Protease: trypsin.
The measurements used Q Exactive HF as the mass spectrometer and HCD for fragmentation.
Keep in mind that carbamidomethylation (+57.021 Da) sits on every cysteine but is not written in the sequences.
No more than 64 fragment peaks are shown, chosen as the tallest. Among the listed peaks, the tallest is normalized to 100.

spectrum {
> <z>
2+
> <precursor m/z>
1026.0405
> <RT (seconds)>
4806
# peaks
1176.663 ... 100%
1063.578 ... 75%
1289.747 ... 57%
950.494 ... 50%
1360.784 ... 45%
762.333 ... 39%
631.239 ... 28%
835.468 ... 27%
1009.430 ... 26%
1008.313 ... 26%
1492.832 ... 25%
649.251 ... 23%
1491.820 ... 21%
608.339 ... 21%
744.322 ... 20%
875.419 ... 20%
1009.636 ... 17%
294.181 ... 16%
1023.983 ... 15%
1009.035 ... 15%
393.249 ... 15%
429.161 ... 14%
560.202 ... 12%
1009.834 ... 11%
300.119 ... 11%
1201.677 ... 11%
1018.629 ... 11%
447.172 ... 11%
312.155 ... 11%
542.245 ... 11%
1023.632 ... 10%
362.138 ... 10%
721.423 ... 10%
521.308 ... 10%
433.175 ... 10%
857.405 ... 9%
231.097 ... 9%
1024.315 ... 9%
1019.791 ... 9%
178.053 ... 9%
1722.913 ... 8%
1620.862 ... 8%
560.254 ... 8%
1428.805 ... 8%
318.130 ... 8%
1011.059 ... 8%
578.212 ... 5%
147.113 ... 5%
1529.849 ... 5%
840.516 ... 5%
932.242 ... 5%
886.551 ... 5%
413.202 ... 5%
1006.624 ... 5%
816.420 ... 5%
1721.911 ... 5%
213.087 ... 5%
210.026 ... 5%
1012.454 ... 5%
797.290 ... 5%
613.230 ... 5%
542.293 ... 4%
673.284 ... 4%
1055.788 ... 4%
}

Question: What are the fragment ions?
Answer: 147.113 -> y1; 213.087 -> internal ET-H2O; 231.097 -> internal ET; 294.181 -> y2; 300.119 -> internal SET-H2O; 312.155 -> b3-H2O; 318.130 -> internal SET; 362.138 -> internal TEM; 393.249 -> y3; 413.202 -> b4-H2O; 433.175 -> internal TEMA; 447.172 -> internal SETE; 521.308 -> y4; 542.245 -> b5-H2O; 560.254 -> b5; 608.339 -> y5; 673.284 -> b6-H2O; 721.423 -> y6; 744.322 -> b7-H2O; 762.333 -> b7; 835.468 -> y7; 857.405 -> b8-H2O; 875.419 -> b8; 950.494 -> y8; 1063.578 -> y9; 1176.663 -> y10; 1289.747 -> y11; 1360.784 -> y12; 1491.820 -> y13; 1492.832 -> y13 iso1; 1620.862 -> y14; 1721.911 -> y15; 1722.913 -> y15 iso1

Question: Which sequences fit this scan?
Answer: ISETEMAIILDNLSQVFK
Certainty: 99%
Could also be: nothing close

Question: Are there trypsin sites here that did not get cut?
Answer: No, none.

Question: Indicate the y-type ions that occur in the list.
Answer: y1, y2, y3, y4, y5, y6, y7, y8, y9, y10, y11, y12, y13, y14 and y15.